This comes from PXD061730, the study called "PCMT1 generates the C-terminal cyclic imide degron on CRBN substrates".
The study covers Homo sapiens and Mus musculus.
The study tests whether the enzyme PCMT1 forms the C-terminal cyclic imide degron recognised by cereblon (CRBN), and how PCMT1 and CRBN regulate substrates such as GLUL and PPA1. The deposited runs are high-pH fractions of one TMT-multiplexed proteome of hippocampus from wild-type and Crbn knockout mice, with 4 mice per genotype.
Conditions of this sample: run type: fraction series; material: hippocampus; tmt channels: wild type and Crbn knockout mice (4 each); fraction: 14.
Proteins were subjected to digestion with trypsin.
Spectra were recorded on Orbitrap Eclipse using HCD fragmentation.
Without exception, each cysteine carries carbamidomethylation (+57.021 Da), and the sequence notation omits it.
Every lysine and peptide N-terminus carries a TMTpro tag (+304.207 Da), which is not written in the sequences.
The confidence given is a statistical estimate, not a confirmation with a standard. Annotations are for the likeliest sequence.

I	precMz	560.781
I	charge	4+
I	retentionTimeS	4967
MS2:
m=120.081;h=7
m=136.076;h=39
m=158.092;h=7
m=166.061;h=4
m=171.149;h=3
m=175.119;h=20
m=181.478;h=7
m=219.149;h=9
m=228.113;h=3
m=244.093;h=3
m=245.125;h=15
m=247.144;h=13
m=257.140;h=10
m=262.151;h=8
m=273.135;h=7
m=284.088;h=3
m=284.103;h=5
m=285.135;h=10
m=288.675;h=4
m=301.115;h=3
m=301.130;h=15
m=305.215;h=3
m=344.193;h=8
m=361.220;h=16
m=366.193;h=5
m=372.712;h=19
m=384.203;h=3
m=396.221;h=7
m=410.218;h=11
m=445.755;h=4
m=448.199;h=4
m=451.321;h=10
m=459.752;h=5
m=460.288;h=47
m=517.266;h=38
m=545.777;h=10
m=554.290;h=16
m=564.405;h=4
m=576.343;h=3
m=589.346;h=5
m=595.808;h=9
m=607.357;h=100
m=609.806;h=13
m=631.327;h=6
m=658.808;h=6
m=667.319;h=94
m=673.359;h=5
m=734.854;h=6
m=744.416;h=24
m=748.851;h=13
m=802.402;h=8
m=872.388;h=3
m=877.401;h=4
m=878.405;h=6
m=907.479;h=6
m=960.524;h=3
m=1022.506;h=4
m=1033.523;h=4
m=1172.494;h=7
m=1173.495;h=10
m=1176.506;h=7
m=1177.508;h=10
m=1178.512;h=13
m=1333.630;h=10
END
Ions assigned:
m/z 175.119: y1 +R
m/z 262.151: y2 +S
m/z 361.220: y3 +V
m/z 460.288: y4 +V
m/z 607.357: y5 +F
m/z 744.416: y6 +H
m/z 372.712: y6^2
m/z 907.479: y7 +Y
m/z 1022.506: y8 +D
m/z 576.343: b2 +RD
m/z 288.675: b2^2
m/z 410.218: b4^2 +NE
m/z 459.752: b5^2 +V
m/z 1033.523: b6 +D
m/z 517.266: b6^2
m/z 545.777: b7^2 +G
m/z 609.806: b8^2 +Q
m/z 1333.630: b9 +D
m/z 667.319: b9^2
m/z 748.851: b10^2 +Y
m/z 158.092: y1-NH3
m/z 245.125: y2-NH3
m/z 344.193: y3-NH3
m/z 589.346: y5-H2O
m/z 673.359: b3-NH3
m/z 802.402: b4-NH3
m/z 658.808: b9-NH3^2
m/z 219.149: internal FV-CO
m/z 244.093: internal NE
m/z 247.144: internal FV
m/z 257.140: internal HF-CO
m/z 273.135: internal YH-CO
m/z 285.135: internal HF
m/z 301.115: internal DGQ
m/z 301.130: internal YH
m/z 384.203: internal HFV
m/z 448.199: internal YHF
m/z 120.081: F immonium
m/z 136.076: Y immonium
m/z 305.215: tag ion
First choice: RDNEVDGQDYHFVVSR [99%]
Calculated mass: 2239.0942 Da | Bond coverage: 13 of 15 | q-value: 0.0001 | Residues whose order the peaks leave open: R1-D2, N3-E4